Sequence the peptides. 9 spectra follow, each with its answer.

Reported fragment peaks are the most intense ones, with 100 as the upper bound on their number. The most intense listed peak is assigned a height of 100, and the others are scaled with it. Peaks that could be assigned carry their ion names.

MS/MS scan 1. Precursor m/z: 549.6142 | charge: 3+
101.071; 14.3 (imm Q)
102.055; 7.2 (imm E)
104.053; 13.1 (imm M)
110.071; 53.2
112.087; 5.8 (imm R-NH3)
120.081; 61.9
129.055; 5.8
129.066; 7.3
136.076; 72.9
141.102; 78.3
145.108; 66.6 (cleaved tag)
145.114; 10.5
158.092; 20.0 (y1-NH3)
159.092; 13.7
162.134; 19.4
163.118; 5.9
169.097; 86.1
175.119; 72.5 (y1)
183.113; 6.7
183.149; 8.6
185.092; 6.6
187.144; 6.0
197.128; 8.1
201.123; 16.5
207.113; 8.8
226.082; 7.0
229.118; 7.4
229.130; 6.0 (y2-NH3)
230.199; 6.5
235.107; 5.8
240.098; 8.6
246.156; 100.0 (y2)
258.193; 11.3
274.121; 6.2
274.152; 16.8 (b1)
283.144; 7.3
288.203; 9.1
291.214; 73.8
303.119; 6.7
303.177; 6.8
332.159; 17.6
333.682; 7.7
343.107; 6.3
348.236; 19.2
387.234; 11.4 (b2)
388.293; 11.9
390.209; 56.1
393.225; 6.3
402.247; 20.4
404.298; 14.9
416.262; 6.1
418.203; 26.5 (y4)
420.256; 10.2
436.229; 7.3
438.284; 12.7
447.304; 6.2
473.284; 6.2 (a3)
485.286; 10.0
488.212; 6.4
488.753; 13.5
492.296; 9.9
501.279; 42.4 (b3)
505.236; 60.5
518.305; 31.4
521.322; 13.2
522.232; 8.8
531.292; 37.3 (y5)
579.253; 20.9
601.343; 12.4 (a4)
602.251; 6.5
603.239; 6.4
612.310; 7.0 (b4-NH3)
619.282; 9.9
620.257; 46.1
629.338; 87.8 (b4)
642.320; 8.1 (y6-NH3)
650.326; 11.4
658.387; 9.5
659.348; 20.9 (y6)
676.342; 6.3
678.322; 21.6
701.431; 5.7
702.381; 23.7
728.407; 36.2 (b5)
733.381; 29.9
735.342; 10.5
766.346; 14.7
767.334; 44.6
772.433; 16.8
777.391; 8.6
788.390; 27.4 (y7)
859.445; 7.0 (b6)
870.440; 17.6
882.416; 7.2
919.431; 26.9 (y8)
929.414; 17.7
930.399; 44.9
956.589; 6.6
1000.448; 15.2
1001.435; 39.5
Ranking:
  (+144.10)-ELNQVMEQLGDAR - confident, 99%
Modified residues: an iTRAQ 4-plex tag on the N-terminus
Chemical formula: C65[13C]3H115N20[15N]O24S
Error: -0.5 ppm
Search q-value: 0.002

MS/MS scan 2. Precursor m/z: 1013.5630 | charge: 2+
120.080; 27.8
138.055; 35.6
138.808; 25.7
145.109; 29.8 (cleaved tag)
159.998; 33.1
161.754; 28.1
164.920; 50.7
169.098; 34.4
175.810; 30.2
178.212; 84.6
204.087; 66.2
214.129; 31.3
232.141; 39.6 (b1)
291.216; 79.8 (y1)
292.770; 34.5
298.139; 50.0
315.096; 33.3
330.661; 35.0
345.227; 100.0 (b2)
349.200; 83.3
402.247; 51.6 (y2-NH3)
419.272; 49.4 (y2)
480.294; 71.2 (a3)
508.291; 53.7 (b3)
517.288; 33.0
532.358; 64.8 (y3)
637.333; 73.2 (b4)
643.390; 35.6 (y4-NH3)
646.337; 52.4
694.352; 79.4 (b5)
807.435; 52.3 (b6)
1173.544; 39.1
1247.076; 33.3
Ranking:
  (+144.10)-SLYEGLVMTEVQIQK(+144.10) - confident, 99%
Modified residues: an iTRAQ 4-plex tag on the N-terminus and an iTRAQ 4-plex tag on K15
Chemical formula: C85[13C]6H152N20[15N]2O27S
Error: +2.7 ppm
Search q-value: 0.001

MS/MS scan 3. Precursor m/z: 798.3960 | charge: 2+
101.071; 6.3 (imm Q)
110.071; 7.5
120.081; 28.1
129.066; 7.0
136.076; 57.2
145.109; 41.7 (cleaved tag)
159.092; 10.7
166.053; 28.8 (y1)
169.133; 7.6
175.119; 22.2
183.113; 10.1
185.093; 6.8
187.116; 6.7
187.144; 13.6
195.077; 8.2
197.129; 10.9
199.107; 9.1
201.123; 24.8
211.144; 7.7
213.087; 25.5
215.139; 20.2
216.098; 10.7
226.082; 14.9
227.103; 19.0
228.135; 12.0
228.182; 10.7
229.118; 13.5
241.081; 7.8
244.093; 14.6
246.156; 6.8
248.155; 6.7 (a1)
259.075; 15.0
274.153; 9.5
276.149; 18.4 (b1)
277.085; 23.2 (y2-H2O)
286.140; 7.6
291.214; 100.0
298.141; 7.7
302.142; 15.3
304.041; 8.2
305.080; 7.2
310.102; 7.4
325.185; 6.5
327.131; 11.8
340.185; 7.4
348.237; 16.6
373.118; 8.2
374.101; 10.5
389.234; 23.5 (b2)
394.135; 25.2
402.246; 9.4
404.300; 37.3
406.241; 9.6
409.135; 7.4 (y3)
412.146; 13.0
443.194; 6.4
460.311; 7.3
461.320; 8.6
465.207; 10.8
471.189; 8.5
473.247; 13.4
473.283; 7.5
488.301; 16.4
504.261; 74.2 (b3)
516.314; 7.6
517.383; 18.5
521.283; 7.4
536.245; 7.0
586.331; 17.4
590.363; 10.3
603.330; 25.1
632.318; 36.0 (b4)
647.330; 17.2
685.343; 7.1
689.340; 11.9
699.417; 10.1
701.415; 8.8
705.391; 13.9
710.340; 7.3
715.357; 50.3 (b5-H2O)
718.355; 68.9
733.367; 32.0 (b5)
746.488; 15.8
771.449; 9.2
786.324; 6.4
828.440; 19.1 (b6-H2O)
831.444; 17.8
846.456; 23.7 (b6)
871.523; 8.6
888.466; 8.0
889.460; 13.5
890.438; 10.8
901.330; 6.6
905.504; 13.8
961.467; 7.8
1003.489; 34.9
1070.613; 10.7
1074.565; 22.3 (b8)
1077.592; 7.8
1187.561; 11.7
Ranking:
  (+144.10)-MLDQTLLDLNEM(+15.99) - confident, 99%
Modified residues: an iTRAQ 4-plex tag on the N-terminus and oxidation on M12
Chemical formula: C64[13C]3H114N15[15N]O24S2
Error: +4.4 ppm
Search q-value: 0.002

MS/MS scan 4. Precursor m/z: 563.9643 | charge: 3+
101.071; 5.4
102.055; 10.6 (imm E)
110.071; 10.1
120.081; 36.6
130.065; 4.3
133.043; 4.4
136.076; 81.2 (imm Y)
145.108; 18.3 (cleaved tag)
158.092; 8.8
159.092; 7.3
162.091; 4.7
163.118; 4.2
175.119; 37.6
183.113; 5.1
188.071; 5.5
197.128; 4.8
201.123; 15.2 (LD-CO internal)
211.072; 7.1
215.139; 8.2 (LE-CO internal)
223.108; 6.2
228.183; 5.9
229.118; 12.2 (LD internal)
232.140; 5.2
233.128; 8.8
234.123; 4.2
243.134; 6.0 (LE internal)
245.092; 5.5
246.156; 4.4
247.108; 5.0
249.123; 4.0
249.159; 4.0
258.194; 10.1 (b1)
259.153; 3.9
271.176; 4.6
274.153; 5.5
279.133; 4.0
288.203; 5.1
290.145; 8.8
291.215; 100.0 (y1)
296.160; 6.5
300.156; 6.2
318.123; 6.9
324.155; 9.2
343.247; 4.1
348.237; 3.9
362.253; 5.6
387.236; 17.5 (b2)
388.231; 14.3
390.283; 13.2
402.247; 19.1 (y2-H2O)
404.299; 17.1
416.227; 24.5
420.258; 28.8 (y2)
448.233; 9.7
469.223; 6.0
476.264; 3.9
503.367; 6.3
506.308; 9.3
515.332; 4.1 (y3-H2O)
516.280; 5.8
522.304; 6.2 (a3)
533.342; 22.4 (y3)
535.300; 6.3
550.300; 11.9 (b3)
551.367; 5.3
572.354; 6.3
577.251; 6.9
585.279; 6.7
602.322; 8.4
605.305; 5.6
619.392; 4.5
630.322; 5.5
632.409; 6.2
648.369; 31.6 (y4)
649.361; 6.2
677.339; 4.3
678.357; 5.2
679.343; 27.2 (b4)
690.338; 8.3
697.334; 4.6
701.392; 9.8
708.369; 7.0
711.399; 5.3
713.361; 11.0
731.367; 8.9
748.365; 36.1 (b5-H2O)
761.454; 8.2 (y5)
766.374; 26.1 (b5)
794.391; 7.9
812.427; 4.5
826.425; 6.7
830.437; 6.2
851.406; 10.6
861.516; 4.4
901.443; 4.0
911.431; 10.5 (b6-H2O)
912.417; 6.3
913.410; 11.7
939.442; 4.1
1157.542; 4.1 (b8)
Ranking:
  (+144.10)-LEYESYLDLEK(+144.10) - confident, 99%
Modified residues: an iTRAQ 4-plex tag on the N-terminus and an iTRAQ 4-plex tag on K11
Chemical formula: C72[13C]6H120N14[15N]2O25
Error: -2.5 ppm
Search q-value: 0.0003

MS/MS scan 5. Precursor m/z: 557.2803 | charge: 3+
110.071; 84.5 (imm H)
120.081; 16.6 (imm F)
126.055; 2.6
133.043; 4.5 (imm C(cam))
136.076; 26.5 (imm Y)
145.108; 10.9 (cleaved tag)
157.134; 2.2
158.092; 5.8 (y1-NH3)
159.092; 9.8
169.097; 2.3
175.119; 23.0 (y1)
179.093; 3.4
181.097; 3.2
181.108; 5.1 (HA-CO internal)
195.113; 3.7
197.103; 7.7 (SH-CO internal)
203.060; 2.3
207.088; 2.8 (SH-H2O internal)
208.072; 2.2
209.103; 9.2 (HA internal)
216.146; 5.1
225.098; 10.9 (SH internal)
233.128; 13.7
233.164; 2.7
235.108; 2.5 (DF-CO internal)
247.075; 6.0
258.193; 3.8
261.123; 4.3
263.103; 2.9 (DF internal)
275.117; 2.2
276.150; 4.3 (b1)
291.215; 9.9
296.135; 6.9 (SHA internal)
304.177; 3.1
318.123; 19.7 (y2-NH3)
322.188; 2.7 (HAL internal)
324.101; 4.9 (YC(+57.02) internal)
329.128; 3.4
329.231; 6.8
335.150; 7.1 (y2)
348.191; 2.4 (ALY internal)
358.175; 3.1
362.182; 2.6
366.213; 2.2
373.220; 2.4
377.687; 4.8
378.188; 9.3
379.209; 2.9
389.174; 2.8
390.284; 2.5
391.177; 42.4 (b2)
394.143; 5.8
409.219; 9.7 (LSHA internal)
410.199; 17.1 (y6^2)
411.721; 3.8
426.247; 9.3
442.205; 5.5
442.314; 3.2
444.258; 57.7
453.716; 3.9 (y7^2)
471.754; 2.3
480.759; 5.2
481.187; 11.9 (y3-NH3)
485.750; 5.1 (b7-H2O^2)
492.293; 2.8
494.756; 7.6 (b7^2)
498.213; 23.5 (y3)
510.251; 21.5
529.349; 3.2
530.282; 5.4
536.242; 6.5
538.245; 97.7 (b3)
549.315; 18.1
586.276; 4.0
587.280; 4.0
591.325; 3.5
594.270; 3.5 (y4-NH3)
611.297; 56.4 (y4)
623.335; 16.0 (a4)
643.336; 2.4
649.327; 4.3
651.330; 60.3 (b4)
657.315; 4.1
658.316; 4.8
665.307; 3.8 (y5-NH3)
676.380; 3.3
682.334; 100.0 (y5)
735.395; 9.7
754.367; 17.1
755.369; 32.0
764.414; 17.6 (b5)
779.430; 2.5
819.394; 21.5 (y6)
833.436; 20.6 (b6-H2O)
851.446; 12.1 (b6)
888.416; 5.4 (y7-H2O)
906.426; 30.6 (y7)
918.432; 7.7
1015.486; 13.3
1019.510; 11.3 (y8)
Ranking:
  (+144.10)-MDFILSHALYC(+57.02)R - confident, 99%
Modified residues: an iTRAQ 4-plex tag on the N-terminus and carbamidomethylation on C11
Chemical formula: C72[13C]3H116N19[15N]O19S2
Error: -2.8 ppm
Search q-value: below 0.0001

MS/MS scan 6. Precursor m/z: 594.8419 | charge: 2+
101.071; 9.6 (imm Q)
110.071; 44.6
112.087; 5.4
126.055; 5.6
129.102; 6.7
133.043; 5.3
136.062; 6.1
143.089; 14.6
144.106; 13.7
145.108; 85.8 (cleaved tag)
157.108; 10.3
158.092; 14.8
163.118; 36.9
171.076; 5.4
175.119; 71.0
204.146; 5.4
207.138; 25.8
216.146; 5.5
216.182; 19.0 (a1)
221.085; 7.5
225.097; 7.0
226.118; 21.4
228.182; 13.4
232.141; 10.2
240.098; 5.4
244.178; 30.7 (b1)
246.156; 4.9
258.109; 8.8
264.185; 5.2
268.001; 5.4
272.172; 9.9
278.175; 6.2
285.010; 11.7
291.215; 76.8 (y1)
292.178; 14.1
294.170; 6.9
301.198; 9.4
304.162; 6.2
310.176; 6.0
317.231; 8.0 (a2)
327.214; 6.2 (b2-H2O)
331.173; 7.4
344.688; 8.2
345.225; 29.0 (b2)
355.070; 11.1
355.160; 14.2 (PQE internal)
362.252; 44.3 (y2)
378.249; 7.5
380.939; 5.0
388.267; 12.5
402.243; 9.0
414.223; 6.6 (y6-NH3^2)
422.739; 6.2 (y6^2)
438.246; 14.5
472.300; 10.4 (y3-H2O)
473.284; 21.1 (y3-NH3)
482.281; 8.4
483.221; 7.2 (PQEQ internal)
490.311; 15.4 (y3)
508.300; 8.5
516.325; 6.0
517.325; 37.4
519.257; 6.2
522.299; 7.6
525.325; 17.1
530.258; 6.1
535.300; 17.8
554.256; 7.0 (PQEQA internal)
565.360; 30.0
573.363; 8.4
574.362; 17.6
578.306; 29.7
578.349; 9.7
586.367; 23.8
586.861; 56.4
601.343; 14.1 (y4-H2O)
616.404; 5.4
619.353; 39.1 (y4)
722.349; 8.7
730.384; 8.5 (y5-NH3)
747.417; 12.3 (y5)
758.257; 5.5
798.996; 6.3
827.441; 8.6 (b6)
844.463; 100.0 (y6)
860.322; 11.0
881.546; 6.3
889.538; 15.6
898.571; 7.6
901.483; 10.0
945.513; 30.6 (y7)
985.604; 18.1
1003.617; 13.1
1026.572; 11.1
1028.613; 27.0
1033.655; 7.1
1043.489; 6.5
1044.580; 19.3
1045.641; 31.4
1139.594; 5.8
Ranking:
  (+144.10)-VTPQEQAK(+144.10) - confident, 99%
Modified residues: an iTRAQ 4-plex tag on the N-terminus and an iTRAQ 4-plex tag on K8
Chemical formula: C46[13C]6H89N13[15N]2O16
Error: -5.1 ppm
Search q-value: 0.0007

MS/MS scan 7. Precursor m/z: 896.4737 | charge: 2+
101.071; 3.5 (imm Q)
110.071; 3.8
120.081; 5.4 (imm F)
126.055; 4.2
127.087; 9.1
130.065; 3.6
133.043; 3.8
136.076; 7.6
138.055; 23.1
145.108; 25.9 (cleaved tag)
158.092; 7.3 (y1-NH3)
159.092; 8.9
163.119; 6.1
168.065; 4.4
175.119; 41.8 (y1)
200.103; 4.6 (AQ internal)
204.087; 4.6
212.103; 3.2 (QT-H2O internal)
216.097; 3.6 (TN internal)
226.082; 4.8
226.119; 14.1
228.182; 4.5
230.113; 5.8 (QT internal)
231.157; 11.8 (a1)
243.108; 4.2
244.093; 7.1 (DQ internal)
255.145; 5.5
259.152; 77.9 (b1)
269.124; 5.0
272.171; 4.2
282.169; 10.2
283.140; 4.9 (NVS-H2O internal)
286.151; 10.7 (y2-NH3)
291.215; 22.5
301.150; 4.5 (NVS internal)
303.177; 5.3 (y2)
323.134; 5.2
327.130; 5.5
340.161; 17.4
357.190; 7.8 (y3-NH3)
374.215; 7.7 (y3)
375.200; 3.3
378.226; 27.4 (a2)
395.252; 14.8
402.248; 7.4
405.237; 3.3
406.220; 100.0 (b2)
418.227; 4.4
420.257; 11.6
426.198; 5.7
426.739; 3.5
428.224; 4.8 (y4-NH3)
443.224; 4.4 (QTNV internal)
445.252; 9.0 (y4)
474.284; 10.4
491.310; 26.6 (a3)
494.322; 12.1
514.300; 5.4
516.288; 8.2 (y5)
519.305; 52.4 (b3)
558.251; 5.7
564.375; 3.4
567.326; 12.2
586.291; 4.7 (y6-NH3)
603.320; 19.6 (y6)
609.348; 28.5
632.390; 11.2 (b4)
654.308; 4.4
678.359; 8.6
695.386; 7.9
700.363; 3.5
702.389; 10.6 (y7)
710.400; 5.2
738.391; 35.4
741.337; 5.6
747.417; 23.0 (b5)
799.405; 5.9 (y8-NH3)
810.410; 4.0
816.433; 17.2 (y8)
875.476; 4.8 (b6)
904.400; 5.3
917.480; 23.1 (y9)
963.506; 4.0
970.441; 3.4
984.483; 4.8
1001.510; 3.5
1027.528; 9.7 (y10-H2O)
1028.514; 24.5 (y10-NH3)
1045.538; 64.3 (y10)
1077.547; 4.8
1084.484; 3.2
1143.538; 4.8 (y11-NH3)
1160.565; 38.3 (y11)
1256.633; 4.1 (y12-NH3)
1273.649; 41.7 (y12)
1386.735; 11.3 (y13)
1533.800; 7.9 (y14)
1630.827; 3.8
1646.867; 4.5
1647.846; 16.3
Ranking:
  (+144.10)-NFILDQTNVSAAAQR - confident, 99%
Modified residues: an iTRAQ 4-plex tag on the N-terminus
Chemical formula: C74[13C]3H126N23[15N]O25
Error: -3.8 ppm
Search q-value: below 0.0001

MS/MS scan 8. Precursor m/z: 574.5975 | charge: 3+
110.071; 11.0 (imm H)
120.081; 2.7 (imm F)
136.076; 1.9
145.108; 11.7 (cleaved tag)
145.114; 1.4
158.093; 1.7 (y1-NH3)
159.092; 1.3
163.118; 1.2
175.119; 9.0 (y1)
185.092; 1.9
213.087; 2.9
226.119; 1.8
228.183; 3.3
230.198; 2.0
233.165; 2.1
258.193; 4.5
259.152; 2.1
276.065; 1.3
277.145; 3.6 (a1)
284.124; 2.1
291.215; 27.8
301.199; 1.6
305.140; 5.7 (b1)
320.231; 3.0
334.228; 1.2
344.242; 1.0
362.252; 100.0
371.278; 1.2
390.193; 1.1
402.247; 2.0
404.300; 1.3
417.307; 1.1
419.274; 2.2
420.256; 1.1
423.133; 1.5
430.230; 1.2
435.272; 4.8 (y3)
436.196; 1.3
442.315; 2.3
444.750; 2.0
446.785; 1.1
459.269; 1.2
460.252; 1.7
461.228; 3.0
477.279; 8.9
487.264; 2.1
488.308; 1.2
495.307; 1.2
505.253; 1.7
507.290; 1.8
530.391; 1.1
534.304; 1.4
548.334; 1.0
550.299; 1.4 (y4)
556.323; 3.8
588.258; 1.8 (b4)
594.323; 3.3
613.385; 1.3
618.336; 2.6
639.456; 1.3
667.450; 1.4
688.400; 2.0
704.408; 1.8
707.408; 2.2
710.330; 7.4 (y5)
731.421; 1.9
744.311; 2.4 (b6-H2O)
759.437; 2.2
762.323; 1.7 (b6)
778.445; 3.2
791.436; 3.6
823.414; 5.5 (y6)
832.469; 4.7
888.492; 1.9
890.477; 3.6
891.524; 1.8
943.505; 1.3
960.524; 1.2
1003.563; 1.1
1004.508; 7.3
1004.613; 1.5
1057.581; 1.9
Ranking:
  (+144.10)-C(+57.02)PGESSHIC(+57.02)DFIR - confident, 99%
Modified residues: an iTRAQ 4-plex tag on the N-terminus, carbamidomethylation on C1 and carbamidomethylation on C9
Chemical formula: C69[13C]3H112N21[15N]O23S2
Error: -4.4 ppm
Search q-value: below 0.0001

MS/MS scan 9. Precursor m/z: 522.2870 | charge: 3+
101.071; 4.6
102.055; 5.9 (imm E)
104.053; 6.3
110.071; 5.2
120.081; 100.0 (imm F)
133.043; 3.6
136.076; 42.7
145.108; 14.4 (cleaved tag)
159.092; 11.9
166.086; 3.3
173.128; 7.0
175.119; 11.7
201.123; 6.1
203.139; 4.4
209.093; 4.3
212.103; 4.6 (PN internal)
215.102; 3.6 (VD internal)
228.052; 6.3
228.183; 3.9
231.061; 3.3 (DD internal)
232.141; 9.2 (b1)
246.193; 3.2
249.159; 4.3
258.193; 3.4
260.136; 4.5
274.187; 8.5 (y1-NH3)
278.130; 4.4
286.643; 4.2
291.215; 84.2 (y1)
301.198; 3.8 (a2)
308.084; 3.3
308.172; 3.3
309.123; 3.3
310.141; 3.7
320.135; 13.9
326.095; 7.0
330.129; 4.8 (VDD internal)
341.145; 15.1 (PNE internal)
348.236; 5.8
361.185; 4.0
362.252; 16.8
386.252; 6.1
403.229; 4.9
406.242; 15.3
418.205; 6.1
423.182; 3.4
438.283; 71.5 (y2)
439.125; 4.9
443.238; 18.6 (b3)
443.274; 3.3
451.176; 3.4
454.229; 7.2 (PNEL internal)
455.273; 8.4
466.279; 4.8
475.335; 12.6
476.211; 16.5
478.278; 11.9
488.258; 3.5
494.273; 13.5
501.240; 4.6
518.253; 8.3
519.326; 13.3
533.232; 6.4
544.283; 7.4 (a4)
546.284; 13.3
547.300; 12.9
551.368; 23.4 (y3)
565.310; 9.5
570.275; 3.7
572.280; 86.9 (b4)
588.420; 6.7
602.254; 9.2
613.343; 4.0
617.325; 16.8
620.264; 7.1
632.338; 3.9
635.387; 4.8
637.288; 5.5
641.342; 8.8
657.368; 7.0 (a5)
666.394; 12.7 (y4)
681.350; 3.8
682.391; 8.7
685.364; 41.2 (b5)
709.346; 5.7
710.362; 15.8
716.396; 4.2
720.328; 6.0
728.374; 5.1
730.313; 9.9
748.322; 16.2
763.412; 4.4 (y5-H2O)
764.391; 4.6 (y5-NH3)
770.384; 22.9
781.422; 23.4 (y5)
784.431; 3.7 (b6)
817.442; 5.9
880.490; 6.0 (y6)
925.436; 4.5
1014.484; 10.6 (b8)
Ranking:
  (+144.10)-SPNELVDDLFK(+144.10) - confident, 99%
Modified residues: an iTRAQ 4-plex tag on the N-terminus and an iTRAQ 4-plex tag on K11
Chemical formula: C65[13C]6H113N15[15N]2O22
Error: +0.2 ppm
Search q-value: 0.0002

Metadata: Source species: Mus musculus. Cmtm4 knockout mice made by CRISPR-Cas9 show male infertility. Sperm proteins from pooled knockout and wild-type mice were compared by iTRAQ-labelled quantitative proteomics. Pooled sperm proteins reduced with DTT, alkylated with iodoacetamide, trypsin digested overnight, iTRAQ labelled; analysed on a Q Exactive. Recorded for this sample: material: sperm; itraq mix: Cmtm4 knockout and wild type. The enzyme used for digestion was trypsin. MS instrument: Q Exactive.